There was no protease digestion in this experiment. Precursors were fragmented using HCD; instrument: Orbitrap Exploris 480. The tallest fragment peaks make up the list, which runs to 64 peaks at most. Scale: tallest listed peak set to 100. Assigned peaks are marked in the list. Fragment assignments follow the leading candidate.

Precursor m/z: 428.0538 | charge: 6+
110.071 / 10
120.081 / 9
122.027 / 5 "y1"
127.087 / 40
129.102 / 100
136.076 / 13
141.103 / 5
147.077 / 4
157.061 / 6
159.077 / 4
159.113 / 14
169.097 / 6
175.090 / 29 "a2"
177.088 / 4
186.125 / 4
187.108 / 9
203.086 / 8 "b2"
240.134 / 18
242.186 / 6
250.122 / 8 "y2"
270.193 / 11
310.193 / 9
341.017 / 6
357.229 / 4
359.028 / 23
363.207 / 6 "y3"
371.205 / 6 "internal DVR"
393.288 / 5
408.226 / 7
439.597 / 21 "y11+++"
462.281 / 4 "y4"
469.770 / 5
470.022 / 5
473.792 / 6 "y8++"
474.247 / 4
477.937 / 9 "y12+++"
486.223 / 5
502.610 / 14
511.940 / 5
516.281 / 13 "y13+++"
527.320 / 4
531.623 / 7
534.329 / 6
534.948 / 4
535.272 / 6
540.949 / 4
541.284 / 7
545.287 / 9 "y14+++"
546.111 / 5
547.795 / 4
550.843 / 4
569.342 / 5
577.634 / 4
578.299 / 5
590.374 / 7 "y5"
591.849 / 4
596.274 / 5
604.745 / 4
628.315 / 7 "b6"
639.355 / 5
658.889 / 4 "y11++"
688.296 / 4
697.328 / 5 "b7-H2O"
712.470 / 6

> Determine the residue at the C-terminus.
Cysteine, i.e. C.

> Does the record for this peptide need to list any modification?
No modification to report.

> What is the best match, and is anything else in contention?
AMEKPASTNSDDVRDEKVKVLKC
How sure: very high
Other contenders: n/a